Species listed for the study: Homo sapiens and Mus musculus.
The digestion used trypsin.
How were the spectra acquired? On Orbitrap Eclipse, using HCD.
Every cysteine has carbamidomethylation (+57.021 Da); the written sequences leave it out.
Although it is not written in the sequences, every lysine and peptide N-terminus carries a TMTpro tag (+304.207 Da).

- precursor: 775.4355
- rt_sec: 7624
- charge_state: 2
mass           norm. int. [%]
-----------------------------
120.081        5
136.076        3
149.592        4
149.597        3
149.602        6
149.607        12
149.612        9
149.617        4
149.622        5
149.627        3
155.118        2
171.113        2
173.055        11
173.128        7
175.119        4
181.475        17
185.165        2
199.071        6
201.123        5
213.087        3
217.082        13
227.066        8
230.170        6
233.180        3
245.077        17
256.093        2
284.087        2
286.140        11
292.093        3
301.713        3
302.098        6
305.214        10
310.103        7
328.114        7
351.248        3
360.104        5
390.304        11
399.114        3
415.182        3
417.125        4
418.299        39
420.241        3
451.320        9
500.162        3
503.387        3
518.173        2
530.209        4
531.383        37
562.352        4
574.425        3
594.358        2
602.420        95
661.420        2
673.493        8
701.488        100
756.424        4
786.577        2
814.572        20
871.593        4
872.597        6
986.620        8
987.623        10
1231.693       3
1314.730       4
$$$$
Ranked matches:
  LIAVIGDEDTVT, 99%
PTMs: only the fixed ones
Molecular formula: C62[13C]7H117N13[15N]2O24
Calculated monoisotopic mass: 1548.8571 Da
Precursor error: -0.4 ppm
Share of listed intensity explained: 70%
Observed mass: 1548.856 Da
Peptide ends: one end was not made by the enzyme
Residues the ladder does not order: E8-T12
Peak annotations:
ion	m/z
int(AV)	171.11
int(GD)	173.06
int(DT-H2O)	199.07
y2-H2O	201.12
int(DT)	217.08
int(DE-H2O)	227.07
int(DE)	245.08
int(GDE-H2O)	284.09
int(IGD)	286.14
int(GDE)	302.10
whole tag	305.21
int(DED)	360.10
a1	390.30
int(IGDE)	415.18
int(GDED)	417.13
b1	418.30
a2	503.39
b2	531.38
a3	574.43
b3	602.42
a4	673.49
b4	701.49
a5	786.58
b5	814.57
b6	871.59
b7	986.62